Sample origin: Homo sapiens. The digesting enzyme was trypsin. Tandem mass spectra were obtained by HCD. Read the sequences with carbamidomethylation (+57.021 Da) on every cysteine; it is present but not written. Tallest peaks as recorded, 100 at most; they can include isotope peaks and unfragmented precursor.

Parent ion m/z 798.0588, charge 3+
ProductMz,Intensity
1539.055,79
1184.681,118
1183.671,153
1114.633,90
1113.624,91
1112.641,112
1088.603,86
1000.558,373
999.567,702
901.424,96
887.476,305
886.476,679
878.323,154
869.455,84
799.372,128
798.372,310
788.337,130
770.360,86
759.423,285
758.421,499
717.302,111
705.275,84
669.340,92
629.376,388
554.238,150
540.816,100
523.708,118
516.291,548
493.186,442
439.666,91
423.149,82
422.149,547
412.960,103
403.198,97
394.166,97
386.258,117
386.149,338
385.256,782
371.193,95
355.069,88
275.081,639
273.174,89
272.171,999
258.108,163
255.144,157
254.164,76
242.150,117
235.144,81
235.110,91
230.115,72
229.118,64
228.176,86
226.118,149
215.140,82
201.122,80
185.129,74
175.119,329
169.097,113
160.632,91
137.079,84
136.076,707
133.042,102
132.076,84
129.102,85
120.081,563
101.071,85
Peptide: NCFAPQCPAYAIIQELMLPR
Confidence: 99%
Formula: C106H166N28O29S3; Precursor mass error: +0.3 ppm; Bond coverage: 14 of 19; Protein match: Leucine-rich repeat-containing protein 71 (LRRC71, Q8N4P6); Residues: 523-542; Protein's organism: Homo sapiens; Stretches of unproven order: N1-C2, P5-C7, P8-Y10
Marked peaks: 272.171 is y(2), 385.256 is y(3), 136.076 is Y immonium, 999.567 is y(8), 886.476 is y(7), 275.081 is b(2), 120.081 is F immonium, 516.291 is y(4), 422.149 is b(3), 758.421 is y(6), 493.186 is b(4), 629.376 is y(5), 386.149 is int PQC, 175.119 is y(1), 887.476 is y(7)+i, 759.423 is y(6)+i, 258.108 is int QE, 255.144 is y(2)-NH3, 878.323 is b(7), 1183.671 is y(10), 554.238 is int PQCPA, 226.118 is int PQ, 1184.681 is y(10)+i, 386.258 is y(3)+i, 242.150 is int IQ, 169.097 is int AP, 1112.641 is y(9), 717.302 is int PQCPAY, 133.042 is C(cam) immonium, 403.198 is int PAYA, 371.193 is int IQE, 273.174 is y(2)+i, 101.071 is Q immonium, 137.079 is Y immonium+i, 869.455 is y(7)-NH3, 423.149 is b(3)+i, 185.129 is int AI, 230.115 is int QE-CO